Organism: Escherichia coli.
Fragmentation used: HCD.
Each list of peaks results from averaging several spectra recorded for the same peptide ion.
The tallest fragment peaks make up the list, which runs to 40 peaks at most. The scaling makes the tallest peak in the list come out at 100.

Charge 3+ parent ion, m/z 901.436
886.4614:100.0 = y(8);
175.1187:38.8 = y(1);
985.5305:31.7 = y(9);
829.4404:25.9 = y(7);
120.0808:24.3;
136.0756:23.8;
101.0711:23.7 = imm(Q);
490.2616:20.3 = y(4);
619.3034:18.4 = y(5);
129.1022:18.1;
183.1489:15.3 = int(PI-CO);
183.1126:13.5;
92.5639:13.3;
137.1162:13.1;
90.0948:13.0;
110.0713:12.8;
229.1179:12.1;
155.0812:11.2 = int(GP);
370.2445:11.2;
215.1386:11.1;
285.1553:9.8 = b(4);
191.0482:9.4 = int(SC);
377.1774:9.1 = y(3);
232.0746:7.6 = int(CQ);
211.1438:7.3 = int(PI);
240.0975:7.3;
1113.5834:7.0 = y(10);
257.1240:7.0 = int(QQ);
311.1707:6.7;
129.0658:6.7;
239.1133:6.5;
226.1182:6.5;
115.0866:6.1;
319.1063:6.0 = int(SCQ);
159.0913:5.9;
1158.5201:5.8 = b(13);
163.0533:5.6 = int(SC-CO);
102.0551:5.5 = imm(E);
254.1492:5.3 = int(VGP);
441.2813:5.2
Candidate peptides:
1. GGLGLAEDTSDAAISCQQVGPIELSDR [good, 90%]
Molecular formula: C111H184N32O44S | Calculated monoisotopic mass: 2701.2865 Da | Bonds covered: 10 of 26 | Species: Escherichia coli